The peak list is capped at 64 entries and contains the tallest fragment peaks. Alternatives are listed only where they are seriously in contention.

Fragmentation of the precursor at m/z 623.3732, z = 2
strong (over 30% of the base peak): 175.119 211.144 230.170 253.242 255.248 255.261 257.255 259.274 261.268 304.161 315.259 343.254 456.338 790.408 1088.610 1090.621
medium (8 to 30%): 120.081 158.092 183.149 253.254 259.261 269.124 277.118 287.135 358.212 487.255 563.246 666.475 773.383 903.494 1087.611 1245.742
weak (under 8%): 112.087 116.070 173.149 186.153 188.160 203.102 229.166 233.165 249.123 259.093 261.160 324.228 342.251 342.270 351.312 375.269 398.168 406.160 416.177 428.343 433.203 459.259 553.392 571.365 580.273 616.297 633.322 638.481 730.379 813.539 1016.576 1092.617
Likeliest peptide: [+229.1629]-IIPIFEER
Probability correct: 0.99
Elemental formula: C56[13C]4H97N12[15N]O15; Calculated mass: 1244.7332 Da; Precursor error: -1.1 ppm; Explained intensity: 53%; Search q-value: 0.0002; Protein: alpha-L-fucosidase (MGAL_10B030329, A0A8B6CJ75); Protein positions: 13-20; Precursor neutral mass: 1244.732 Da; Stretches of unproven order: none
What each peak is: 230.170 tag ion; 343.254 b1; 456.338 b2; 175.119 y1; 790.408 y6; 315.259 a1; 304.161 y2; 666.475 b4; 120.081 imm(F); 903.494 y7; 773.383 y6-NH3; 358.212 PIF internal; 487.255 PIFE internal; 158.092 y1-NH3; 287.135 y2-NH3; 563.246 y4-NH3; 1245.742 precursor; 638.481 a4; 428.343 a2; 616.297 PIFEE internal; 580.273 y4; 324.228 IPI internal; 416.177 y3-NH3; 553.392 b3; 406.160 FEE internal; 813.539 b5; 433.203 y3; 112.087 imm(R-NH3)

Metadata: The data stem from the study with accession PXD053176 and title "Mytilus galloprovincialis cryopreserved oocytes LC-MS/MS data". The sample was prepared from Mytilus galloprovincialis. Recorded for this sample: material: oocytes; multiplexed conditions: seawater control, DMSO 1.5 M, ethylene glycol 1.5 M, each cryoprotectant with flash freezing or monitored slow freezing; fraction: 5. Digestion protease: trypsin. Instrument = LTQ Orbitrap Elite.